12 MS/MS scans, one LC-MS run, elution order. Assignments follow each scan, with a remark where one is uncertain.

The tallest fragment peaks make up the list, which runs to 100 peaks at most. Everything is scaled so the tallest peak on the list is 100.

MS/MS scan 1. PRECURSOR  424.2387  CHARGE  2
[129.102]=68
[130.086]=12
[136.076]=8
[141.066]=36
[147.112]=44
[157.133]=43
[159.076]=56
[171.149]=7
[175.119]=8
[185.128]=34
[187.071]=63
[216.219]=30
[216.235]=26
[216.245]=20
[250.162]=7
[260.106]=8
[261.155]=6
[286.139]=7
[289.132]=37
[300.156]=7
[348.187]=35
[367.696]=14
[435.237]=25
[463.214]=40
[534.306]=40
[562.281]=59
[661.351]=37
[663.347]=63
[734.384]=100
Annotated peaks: y6 at 734.38 | y1-H2O at 129.10 | y5 at 663.35 | y1 at 147.11 | a2 at 157.13 | y4 at 534.31 | b2 at 185.13 | y3 at 435.24 | y6++ at 367.70 | y1-NH3 at 130.09 | int AEV at 300.16
First choice: IAEVC[Carbamidomethyl]KK - 90%
Likely co-fragmented peptide: GEVVDSNK [z=2] - b2 at 187.07 | y2 at 261.16 | b3 at 286.14 | y3 at 348.19 | y4 at 463.21 | y5 at 562.28 | y6 at 661.35

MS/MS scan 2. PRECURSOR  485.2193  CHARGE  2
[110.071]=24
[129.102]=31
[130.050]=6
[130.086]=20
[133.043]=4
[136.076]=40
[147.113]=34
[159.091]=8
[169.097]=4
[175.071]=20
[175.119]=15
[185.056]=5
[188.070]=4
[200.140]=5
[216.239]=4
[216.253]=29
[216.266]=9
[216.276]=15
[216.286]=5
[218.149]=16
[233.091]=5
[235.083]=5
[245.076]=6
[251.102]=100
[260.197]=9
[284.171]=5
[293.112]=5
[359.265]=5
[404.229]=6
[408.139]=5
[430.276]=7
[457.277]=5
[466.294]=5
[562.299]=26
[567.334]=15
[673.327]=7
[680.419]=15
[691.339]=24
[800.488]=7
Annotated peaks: a2 at 251.10 | immonium Y at 136.08 | y1 at 147.11 | y1-H2O at 129.10 | y5 at 562.30 | y6 at 691.34 | y1-NH3 at 130.09 | y2 at 218.15 | immonium W at 159.09 | y6-H2O at 673.33 | y3 at 404.23 | y2-H2O at 200.14 | b3 at 408.14 | int YE at 293.11
First choice: DYEGTWAK - 85%

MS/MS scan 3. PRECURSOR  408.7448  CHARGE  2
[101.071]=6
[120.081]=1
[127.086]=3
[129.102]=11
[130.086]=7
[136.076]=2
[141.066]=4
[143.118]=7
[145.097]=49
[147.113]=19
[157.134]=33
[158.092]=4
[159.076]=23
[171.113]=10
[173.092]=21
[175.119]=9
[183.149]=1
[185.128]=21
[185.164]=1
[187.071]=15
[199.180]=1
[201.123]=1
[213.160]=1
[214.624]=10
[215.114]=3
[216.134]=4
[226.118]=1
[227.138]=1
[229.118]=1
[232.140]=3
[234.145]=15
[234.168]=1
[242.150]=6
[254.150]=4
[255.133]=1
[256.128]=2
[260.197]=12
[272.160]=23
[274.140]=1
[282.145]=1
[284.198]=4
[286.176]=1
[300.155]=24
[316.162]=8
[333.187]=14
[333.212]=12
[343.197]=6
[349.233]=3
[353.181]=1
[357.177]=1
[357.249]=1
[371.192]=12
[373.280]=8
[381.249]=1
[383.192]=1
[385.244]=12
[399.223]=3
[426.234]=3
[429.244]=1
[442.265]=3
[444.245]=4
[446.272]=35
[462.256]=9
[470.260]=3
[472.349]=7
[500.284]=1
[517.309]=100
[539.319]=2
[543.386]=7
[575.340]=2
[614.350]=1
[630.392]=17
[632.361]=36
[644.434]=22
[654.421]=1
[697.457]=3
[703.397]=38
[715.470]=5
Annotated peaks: y7 at 703.40 | y6 at 632.36 | a2 at 157.13 | b2 at 185.13 | y1 at 147.11 | y2 at 234.15 | y3 at 333.21 | y1-H2O at 129.10 | y4 at 462.26 | y1-NH3 at 130.09 | y7-H2O++ at 343.20 | b3 at 242.15 | y4-H2O at 444.25 | y2-H2O at 216.13 | int GIEV at 399.22 | y5 at 575.34 | y6-H2O at 614.35
First choice: IAGIEVSK - 99%
Likely co-fragmented peptide: DAIALTGR [z=2] - y1 at 175.12 | b2 at 187.07 | y2 at 232.14 | b3 at 300.16 | y3 at 333.19 | b4 at 371.19 | y4 at 446.27 | y5 at 517.31 | y6 at 630.39

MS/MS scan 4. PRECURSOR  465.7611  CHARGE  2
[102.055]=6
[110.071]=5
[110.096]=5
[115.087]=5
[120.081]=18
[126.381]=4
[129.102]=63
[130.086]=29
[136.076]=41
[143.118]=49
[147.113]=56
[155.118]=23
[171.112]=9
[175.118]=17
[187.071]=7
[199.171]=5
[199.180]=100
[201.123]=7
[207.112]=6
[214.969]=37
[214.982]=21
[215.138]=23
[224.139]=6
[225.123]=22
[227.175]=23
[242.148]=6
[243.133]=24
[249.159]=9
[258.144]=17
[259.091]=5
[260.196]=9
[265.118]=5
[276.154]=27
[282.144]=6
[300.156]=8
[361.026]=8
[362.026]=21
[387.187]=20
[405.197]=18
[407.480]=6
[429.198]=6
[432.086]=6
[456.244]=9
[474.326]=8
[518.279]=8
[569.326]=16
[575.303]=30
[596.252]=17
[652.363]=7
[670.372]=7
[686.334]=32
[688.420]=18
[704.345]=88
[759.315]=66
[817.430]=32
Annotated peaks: a2 at 199.18 | y6 at 704.35 | y1-H2O at 129.10 | y1 at 147.11 | int GL-CO at 143.12 | y7 at 817.43 | y6-H2O at 686.33 | y5 at 575.30 | y1-NH3 at 130.09 | y2 at 276.15 | int LE at 243.13 | b2 at 227.18 | int LE-CO at 215.14 | int LE-H2O at 225.12 | y3-H2O at 387.19 | y3 at 405.20 | y2-H2O at 258.14 | int GL at 171.11 | int LEG at 300.16 | y4 at 518.28 | int EG at 187.07 | int EGLE at 429.20 | int LEG-H2O at 282.14 | immonium E at 102.06 | int EE at 259.09
First choice: LLEGLEEK - 99%

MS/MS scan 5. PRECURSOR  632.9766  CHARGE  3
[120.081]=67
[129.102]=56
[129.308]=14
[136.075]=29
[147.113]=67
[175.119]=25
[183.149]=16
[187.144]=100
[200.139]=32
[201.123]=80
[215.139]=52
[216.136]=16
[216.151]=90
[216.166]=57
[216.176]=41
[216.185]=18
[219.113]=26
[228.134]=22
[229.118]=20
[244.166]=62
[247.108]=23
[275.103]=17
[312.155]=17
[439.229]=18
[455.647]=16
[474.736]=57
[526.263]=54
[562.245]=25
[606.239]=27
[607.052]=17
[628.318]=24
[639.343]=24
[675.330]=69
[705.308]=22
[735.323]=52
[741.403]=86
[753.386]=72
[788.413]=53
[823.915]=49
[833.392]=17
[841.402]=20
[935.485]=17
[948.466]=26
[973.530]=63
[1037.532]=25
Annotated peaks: -
First choice: none found

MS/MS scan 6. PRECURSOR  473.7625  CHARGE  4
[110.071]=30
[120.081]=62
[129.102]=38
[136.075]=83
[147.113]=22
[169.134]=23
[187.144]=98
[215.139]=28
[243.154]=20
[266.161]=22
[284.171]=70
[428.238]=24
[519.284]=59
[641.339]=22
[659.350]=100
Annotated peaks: y5 at 659.35 | int IT-CO at 187.14 | y2 at 284.17 | immonium F at 120.08 | b9++ at 519.28 | y1-H2O at 129.10 | immonium H at 110.07 | int IT at 215.14 | y7++ at 428.24 | y2-H2O at 266.16 | y5-H2O at 641.34 | y1 at 147.11
First choice: SKHIITIEDPVEFVHK - 90%

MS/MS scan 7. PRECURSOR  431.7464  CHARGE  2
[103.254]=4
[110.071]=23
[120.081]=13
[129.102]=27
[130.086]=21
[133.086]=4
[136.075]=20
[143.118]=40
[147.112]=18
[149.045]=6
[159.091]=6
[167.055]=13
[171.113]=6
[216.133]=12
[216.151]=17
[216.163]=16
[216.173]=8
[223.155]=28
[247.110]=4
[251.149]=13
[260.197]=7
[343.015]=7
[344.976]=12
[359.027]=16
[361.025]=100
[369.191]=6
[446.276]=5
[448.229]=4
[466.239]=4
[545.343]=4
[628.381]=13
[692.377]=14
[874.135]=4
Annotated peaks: a2 at 143.12 | y1-H2O at 129.10 | y1-NH3 at 130.09 | y1 at 147.11 | y5 at 692.38 | y5-CH4SO at 628.38 | y2 at 260.20 | immonium W at 159.09 | b2 at 171.11 | y3 at 446.28 | y4 at 545.34
First choice: GLM[Oxidation]VWLK - 95%

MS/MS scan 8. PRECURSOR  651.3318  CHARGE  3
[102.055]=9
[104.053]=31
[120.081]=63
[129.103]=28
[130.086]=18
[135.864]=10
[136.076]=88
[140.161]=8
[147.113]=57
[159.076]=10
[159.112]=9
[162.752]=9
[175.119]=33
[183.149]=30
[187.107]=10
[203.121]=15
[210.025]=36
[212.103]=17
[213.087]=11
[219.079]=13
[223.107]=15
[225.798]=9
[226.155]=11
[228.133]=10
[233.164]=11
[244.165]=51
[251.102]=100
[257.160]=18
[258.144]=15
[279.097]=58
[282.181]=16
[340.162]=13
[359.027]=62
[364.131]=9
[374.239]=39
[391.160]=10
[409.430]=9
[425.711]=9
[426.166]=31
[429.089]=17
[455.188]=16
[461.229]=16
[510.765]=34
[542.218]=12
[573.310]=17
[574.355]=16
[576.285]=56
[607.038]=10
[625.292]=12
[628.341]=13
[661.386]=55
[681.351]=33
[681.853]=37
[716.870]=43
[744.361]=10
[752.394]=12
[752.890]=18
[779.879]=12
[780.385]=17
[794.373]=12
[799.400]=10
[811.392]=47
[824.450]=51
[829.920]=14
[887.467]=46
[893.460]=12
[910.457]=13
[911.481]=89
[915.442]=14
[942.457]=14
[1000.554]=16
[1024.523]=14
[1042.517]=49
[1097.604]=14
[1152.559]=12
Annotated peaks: -
First choice: not identified

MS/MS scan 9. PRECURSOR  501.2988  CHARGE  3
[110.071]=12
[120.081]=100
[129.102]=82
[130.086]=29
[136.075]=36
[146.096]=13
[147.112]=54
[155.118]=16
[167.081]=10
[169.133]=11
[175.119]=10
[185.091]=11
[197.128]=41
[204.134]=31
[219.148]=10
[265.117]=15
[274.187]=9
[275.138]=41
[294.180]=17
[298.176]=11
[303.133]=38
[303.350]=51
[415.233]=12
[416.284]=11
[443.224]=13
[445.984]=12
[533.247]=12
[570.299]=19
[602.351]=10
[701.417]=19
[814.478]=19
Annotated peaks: -
First choice: unassigned

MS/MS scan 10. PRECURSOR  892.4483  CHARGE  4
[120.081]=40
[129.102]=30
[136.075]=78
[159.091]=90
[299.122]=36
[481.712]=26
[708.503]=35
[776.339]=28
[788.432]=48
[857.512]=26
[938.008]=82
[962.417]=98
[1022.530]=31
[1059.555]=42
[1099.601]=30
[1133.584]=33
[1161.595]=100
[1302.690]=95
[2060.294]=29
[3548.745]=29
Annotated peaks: -
First choice: no peptide assigned

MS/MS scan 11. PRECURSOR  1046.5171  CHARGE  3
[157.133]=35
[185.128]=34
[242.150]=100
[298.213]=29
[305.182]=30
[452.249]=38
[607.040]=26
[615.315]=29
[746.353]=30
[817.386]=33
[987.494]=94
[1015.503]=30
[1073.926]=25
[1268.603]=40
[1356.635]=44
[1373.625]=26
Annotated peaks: int IQ at 242.15 | y9 at 987.49 | y26++ at 1356.64 | y4 at 452.25 | a2 at 157.13 | b2 at 185.13 | y7 at 817.39 | y6 at 746.35 | y3 at 305.18 | y5 at 615.32 | b3 at 298.21 | y13 at 1373.63
First choice: AIIQPGGSIRDDEVIEAADEAGIAMYFTGK - 90%

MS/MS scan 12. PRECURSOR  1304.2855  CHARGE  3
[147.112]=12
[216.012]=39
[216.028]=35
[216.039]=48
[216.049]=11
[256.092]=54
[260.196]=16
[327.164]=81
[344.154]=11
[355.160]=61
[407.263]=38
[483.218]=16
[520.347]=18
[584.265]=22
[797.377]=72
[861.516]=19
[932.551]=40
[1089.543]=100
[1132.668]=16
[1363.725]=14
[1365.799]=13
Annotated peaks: -
First choice: unassigned

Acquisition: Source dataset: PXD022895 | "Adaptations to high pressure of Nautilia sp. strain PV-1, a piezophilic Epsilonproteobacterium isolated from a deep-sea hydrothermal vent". Sample source (organism): Nautilia sp. PV-1. Experimental condition: strain: PV-1; material: cells; genome: NZ_CP026530. The enzyme used for digestion was trypsin. MS/MS acquired on Q Exactive HF.